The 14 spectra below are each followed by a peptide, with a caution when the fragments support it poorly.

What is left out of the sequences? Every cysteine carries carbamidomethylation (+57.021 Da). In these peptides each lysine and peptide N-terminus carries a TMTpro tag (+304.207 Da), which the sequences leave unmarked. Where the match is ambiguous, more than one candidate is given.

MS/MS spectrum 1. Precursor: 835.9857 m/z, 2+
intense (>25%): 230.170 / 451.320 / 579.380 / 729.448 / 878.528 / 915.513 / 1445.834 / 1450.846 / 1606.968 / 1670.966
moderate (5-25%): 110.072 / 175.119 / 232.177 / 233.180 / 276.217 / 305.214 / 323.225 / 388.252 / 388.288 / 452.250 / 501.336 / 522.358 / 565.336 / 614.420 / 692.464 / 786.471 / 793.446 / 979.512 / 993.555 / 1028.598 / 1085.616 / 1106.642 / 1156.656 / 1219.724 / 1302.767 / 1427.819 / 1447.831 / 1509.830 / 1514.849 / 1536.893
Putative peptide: M[Oxidation]LLDGEIGAK
Estimated confidence: 0.99
Fragment assignments:
m/z 451.320: y1
m/z 522.358: y2
m/z 579.380: y3
m/z 692.464: y4
m/z 878.528: y6
m/z 993.555: y7
m/z 1106.642: y8
m/z 1219.724: y9
m/z 452.250: b1
m/z 565.336: b2
m/z 793.446: b4
m/z 979.512: b6
m/z 501.336: b2-CH4SO
m/z 614.420: b3-CH4SO
m/z 729.448: b4-CH4SO
m/z 786.471: b5-CH4SO
m/z 915.513: b6-CH4SO
m/z 1028.598: b7-CH4SO
m/z 1085.616: b8-CH4SO
m/z 1156.656: b9-CH4SO
m/z 1670.966: prec
m/z 305.214: tag ion

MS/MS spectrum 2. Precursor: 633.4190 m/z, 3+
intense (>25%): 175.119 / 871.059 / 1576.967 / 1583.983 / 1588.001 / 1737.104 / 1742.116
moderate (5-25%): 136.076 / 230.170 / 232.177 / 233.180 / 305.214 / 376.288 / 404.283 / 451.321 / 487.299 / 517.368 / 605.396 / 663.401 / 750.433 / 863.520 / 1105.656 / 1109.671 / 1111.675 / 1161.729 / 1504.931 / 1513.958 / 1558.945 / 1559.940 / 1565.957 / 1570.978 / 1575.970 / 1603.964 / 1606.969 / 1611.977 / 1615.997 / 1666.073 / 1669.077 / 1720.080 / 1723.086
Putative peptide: KIKELQAR
Estimated confidence: 0.35
Next best: KLKELQAR (confidence 0.35); KLKELAQR (confidence 0.15)
Fragment assignments, taking the likeliest candidate:
m/z 175.119: y1
m/z 487.299: y4
m/z 1161.729: y7
m/z 305.214: tag ion

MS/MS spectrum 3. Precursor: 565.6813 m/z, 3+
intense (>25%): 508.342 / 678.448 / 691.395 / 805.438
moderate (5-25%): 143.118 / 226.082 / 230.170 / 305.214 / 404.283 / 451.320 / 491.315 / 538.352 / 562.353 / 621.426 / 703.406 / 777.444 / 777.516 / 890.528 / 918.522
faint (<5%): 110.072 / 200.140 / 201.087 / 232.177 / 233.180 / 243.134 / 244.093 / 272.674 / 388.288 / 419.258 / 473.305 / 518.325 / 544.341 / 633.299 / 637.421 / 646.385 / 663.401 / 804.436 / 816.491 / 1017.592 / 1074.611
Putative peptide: NVQGILEVSK
Estimated confidence: 0.90
Fragment assignments:
m/z 451.320: y1
m/z 538.352: y2
m/z 637.421: y3
m/z 419.258: b1
m/z 518.325: b2
m/z 646.385: b3
m/z 703.406: b4
m/z 816.491: b5
m/z 305.214: tag ion
Likely co-fragmented peptide: VSAENIVGIGK (3+), giving b2 491.315, y2 508.342, b3 562.353, y3 621.426, y4 678.448, b4 691.395, y5 777.516, b5 805.438, b6 918.522, b7 1017.592, b8 1074.611

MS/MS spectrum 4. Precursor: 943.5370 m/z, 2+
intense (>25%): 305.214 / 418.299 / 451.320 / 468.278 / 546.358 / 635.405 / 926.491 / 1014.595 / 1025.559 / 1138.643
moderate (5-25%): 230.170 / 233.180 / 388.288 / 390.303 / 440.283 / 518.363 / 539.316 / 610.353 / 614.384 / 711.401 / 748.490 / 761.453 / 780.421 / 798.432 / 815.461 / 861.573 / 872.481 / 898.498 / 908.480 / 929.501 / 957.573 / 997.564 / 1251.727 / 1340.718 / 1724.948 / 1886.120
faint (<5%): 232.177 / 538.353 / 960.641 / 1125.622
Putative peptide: IQPNDGPVFYK
Estimated confidence: 0.99
Fragment assignments:
m/z 451.320: y1
m/z 614.384: y2
m/z 761.453: y3
m/z 957.573: y5
m/z 1014.595: y6
m/z 1340.718: y9
m/z 418.299: b1
m/z 546.358: b2
m/z 872.481: b5
m/z 929.501: b6
m/z 1125.622: b8
m/z 997.564: y6-NH3
m/z 390.303: a1
m/z 518.363: a2
m/z 305.214: tag ion

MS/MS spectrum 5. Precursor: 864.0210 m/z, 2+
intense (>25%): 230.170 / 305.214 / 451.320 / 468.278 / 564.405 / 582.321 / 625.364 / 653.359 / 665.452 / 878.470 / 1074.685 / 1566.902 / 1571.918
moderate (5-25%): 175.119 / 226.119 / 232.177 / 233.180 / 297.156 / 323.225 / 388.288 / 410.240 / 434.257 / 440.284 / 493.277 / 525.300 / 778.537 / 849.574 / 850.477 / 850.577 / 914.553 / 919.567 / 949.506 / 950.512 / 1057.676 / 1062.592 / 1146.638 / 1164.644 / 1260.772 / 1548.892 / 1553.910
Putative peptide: YGGAPQALTLK
Estimated confidence: 0.99
Fragment assignments:
m/z 451.320: y1
m/z 564.405: y2
m/z 665.452: y3
m/z 778.537: y4
m/z 849.574: y5
m/z 1074.685: y7
m/z 468.278: b1
m/z 525.300: b2
m/z 582.321: b3
m/z 653.359: b4
m/z 878.470: b6
m/z 949.506: b7
m/z 1062.592: b8
m/z 440.284: a1
m/z 625.364: a4
m/z 850.477: a6
m/z 226.119: int(PQ)
m/z 297.156: int(APQ)
m/z 410.240: int(PQAL)
m/z 305.214: tag ion

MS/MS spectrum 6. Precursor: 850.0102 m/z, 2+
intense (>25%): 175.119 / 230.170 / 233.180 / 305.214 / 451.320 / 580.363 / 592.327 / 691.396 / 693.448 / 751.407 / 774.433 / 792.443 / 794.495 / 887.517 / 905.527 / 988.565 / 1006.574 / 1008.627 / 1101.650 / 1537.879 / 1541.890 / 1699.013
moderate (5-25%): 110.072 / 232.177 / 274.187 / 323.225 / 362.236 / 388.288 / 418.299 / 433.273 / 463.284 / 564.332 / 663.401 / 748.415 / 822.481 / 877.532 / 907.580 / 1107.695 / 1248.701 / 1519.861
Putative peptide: GTEVTITIEK
Estimated confidence: 0.99
Fragment assignments:
m/z 451.320: y1
m/z 580.363: y2
m/z 693.448: y3
m/z 794.495: y4
m/z 907.580: y5
m/z 1008.627: y6
m/z 1107.695: y7
m/z 362.236: b1
m/z 463.284: b2
m/z 592.327: b3
m/z 691.396: b4
m/z 792.443: b5
m/z 905.527: b6
m/z 1006.574: b7
m/z 1248.701: b9
m/z 774.433: b5-H2O
m/z 887.517: b6-H2O
m/z 988.565: b7-H2O
m/z 1101.650: b8-H2O
m/z 564.332: a3
m/z 663.401: a4
m/z 877.532: a6
m/z 1699.013: prec
m/z 305.214: tag ion

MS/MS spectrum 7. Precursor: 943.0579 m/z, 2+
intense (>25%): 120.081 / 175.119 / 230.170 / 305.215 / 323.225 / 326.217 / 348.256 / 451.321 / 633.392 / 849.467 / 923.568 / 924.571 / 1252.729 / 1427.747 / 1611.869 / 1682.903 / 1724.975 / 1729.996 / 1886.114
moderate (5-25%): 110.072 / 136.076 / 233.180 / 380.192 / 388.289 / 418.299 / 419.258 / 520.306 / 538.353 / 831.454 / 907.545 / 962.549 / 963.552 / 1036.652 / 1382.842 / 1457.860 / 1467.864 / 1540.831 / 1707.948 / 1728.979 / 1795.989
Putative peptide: NTISEIPPGIGLLTR
Estimated confidence: 0.90
Fragment assignments:
m/z 175.119: y1
m/z 923.568: y9
m/z 1036.652: y10
m/z 1252.729: y12
m/z 419.258: b1
m/z 520.306: b2
m/z 633.392: b3
m/z 849.467: b5
m/z 962.549: b6
m/z 831.454: b5-H2O
m/z 305.215: tag ion
m/z 963.552: b6 isotope

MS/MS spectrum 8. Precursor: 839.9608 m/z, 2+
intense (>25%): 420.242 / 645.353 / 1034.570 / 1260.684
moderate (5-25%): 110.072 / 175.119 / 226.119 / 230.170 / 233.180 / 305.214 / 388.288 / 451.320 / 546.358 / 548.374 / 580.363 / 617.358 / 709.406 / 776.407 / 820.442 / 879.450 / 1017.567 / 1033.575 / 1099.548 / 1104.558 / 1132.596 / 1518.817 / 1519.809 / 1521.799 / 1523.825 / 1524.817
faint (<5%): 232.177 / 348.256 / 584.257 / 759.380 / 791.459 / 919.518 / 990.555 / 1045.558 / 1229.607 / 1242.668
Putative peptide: DPQPVEEEK
Estimated confidence: 0.99
Fragment assignments:
m/z 451.320: y1
m/z 580.363: y2
m/z 709.406: y3
m/z 1034.570: y6
m/z 420.242: b1
m/z 645.353: b3
m/z 820.442: y4-H2O
m/z 617.358: a3
m/z 226.119: int(PQ)
m/z 584.257: int(PVEEE)
m/z 305.214: tag ion

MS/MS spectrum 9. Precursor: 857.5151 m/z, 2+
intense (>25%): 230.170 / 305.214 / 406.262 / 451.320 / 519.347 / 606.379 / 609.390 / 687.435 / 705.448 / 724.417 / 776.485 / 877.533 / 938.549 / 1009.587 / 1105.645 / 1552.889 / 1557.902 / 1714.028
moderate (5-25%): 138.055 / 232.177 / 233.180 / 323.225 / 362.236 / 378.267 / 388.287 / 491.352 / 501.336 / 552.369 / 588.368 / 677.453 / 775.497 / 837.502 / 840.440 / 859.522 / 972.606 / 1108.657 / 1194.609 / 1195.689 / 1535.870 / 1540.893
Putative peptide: TISVATLDGTK
Estimated confidence: 0.99
Fragment assignments:
m/z 451.320: y1
m/z 552.369: y2
m/z 609.390: y3
m/z 724.417: y4
m/z 837.502: y5
m/z 938.549: y6
m/z 1009.587: y7
m/z 1108.657: y8
m/z 1195.689: y9
m/z 406.262: b1
m/z 519.347: b2
m/z 606.379: b3
m/z 705.448: b4
m/z 776.485: b5
m/z 877.533: b6
m/z 1105.645: b8
m/z 501.336: b2-H2O
m/z 588.368: b3-H2O
m/z 687.435: b4-H2O
m/z 859.522: b6-H2O
m/z 972.606: b7-H2O
m/z 378.267: a1
m/z 491.352: a2
m/z 677.453: a4
m/z 1714.028: prec
m/z 305.214: tag ion

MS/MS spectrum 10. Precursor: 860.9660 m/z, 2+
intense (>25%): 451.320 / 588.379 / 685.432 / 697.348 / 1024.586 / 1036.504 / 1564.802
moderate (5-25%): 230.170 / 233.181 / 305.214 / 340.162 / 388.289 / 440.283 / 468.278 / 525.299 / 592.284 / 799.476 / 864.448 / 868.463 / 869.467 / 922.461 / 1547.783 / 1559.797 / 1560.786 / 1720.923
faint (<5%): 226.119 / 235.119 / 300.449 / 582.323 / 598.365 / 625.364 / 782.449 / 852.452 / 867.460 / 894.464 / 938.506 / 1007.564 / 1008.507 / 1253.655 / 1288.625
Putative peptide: YGGDPQNPHK
Estimated confidence: 0.99
Fragment assignments:
m/z 451.320: y1
m/z 588.379: y2
m/z 685.432: y3
m/z 799.476: y4
m/z 1024.586: y6
m/z 1253.655: y9
m/z 468.278: b1
m/z 525.299: b2
m/z 582.323: b3
m/z 697.348: b4
m/z 922.461: b6
m/z 1036.504: b7
m/z 782.449: y4-NH3
m/z 1007.564: y6-NH3
m/z 440.283: a1
m/z 894.464: a6
m/z 1008.507: a7
m/z 852.452: prec-NH3²⁺
m/z 1720.923: prec
m/z 226.119: int(PQ)
m/z 235.119: int(PH)
m/z 340.162: int(PQN)
m/z 305.214: tag ion

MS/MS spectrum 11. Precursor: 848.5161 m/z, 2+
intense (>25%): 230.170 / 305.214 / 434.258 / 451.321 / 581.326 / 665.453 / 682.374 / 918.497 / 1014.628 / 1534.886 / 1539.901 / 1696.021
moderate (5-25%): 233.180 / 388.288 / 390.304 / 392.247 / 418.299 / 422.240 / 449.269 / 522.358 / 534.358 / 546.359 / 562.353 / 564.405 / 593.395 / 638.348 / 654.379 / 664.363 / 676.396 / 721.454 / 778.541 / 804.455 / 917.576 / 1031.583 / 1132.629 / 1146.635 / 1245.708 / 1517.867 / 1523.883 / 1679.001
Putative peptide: SGLNQNLTLK
Estimated confidence: 0.99
Fragment assignments:
m/z 451.321: y1
m/z 564.405: y2
m/z 665.453: y3
m/z 778.541: y4
m/z 392.247: b1
m/z 449.269: b2
m/z 562.353: b3
m/z 676.396: b4
m/z 804.455: b5
m/z 918.497: b6
m/z 1031.583: b7
m/z 1132.629: b8
m/z 1245.708: b9
m/z 534.358: a3
m/z 1696.021: prec
m/z 305.214: tag ion

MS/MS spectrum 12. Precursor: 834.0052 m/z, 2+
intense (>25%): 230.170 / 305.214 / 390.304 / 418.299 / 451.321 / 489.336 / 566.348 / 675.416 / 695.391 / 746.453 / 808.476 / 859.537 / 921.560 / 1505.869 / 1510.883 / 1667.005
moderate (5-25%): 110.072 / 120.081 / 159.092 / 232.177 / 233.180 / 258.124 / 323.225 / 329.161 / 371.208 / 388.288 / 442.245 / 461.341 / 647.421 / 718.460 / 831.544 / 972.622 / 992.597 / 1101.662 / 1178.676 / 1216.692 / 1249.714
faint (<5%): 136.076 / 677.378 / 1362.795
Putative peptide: LAWALIEDK
Estimated confidence: 0.99
Fragment assignments:
m/z 451.321: y1
m/z 566.348: y2
m/z 695.391: y3
m/z 808.476: y4
m/z 921.560: y5
m/z 992.597: y6
m/z 1178.676: y7
m/z 1249.714: y8
m/z 418.299: b1
m/z 489.336: b2
m/z 675.416: b3
m/z 746.453: b4
m/z 859.537: b5
m/z 972.622: b6
m/z 1101.662: b7
m/z 1216.692: b8
m/z 677.378: y3-H2O
m/z 390.304: a1
m/z 461.341: a2
m/z 647.421: a3
m/z 718.460: a4
m/z 831.544: a5
m/z 1667.005: prec
m/z 258.124: int(AW)
m/z 329.161: int(AWA)
m/z 371.208: int(WAL)
m/z 442.245: int(AWAL)
m/z 159.092: imm(W)
m/z 305.214: tag ion

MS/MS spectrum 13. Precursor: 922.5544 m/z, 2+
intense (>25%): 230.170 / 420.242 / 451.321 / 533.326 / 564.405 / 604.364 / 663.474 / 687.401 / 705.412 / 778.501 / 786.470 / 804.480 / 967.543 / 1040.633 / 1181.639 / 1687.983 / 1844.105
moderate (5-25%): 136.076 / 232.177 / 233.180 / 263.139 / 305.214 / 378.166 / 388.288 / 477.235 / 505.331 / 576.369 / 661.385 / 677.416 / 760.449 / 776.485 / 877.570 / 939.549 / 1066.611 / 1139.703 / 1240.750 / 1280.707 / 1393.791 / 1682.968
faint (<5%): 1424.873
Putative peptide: DLATVYVDVLK
Estimated confidence: 0.99
Fragment assignments:
m/z 451.321: y1
m/z 564.405: y2
m/z 663.474: y3
m/z 778.501: y4
m/z 877.570: y5
m/z 1040.633: y6
m/z 1139.703: y7
m/z 1240.750: y8
m/z 1424.873: y10
m/z 420.242: b1
m/z 533.326: b2
m/z 604.364: b3
m/z 705.412: b4
m/z 804.480: b5
m/z 967.543: b6
m/z 1066.611: b7
m/z 1181.639: b8
m/z 1280.707: b9
m/z 1393.791: b10
m/z 687.401: b4-H2O
m/z 786.470: b5-H2O
m/z 505.331: a2
m/z 576.369: a3
m/z 677.416: a4
m/z 776.485: a5
m/z 939.549: a6
m/z 1844.105: prec
m/z 263.139: int(VY)
m/z 378.166: int(YVD)
m/z 477.235: int(VYVD)
m/z 136.076: imm(Y)
m/z 305.214: tag ion

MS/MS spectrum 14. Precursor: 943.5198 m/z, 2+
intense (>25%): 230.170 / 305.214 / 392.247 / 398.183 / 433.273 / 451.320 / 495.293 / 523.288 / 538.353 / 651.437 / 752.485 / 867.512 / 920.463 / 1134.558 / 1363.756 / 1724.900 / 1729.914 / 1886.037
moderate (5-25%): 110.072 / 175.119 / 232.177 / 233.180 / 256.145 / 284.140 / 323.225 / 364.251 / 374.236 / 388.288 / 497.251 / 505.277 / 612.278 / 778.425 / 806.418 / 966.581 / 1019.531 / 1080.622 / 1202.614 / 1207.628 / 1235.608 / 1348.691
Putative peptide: SMPWNVDTLSK
Estimated confidence: 0.99
Fragment assignments:
m/z 451.320: y1
m/z 538.353: y2
m/z 651.437: y3
m/z 752.485: y4
m/z 867.512: y5
m/z 966.581: y6
m/z 1080.622: y7
m/z 1363.756: y9
m/z 392.247: b1
m/z 523.288: b2
m/z 806.418: b4
m/z 920.463: b5
m/z 1019.531: b6
m/z 1134.558: b7
m/z 1235.608: b8
m/z 1348.691: b9
m/z 505.277: b2-H2O
m/z 364.251: a1
m/z 495.293: a2
m/z 778.425: a4
m/z 1886.037: prec
m/z 256.145: int(PW-CO)
m/z 284.140: int(PW)
m/z 398.183: int(PWN)
m/z 497.251: int(PWNV)
m/z 612.278: int(PWNVD)
m/z 305.214: tag ion

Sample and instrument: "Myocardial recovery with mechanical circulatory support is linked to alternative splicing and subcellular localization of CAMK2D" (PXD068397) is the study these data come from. organism=Homo sapiens. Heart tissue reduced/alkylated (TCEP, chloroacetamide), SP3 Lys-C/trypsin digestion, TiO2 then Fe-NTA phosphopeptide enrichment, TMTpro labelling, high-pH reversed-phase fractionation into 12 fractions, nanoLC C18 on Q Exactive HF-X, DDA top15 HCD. The sample was digested using trypsin. Instrument used: Q Exactive HF-X. The software merged each recognised isotope cluster into one peak at charge 1.